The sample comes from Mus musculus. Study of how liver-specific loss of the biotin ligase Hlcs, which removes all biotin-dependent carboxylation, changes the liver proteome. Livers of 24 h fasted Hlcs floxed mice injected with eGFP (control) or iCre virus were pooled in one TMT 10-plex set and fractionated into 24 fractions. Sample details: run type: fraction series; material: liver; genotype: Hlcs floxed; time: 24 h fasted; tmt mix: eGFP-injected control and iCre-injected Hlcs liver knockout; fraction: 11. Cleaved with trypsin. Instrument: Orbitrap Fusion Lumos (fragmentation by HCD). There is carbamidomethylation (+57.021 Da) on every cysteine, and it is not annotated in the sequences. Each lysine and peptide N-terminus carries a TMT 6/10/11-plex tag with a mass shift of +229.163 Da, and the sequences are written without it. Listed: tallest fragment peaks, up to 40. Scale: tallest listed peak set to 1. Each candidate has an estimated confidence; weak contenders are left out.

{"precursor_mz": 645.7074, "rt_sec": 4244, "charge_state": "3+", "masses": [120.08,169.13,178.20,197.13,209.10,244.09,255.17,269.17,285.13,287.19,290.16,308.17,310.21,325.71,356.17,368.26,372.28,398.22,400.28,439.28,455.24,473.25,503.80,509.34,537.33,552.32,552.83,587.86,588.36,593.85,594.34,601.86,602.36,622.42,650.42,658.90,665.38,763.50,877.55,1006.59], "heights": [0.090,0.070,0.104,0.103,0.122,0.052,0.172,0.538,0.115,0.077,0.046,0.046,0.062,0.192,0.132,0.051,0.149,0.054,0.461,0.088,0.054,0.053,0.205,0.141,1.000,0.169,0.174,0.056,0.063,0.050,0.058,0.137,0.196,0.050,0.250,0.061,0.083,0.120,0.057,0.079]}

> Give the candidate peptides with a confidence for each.
GIHLINEPVIFHAVF
Chance of being right: 0.99

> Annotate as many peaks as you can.
120.08 imm F | 169.13 int(PV-28) | 197.13 int(PV) | 209.10 int(HA) | 244.09 int(NE) | 269.17 b(3)^2 | 285.13 int(FH) | 287.19 b(1) | 308.17 int(HAV) | 310.21 int(PVI) | 325.71 b(4)^2 | 356.17 int(FHA) | 372.28 a(2) | 398.22 int(IFH) | 400.28 b(2) | 439.28 b(6)^2 | 455.24 y(4)-18 | 473.25 y(4) | 503.80 b(7)^2 | 509.34 a(3) | 537.33 b(3) | 552.32 b(8)^2 | 552.83 b(8)^2 iso1 | 594.34 int(PVIFH) | 601.86 b(9)^2 | 602.36 b(9)^2 iso1 | 622.42 a(4) | 650.42 b(4) | 665.38 int(PVIFHA) | 763.50 b(5) | 877.55 b(6) | 1006.59 b(7)

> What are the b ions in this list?
b1, b2, b3, b4, b5, b6, b7, b8 and b9.

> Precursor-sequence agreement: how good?
Against the calculated m/z of 645.7066, the error is +1.2 ppm.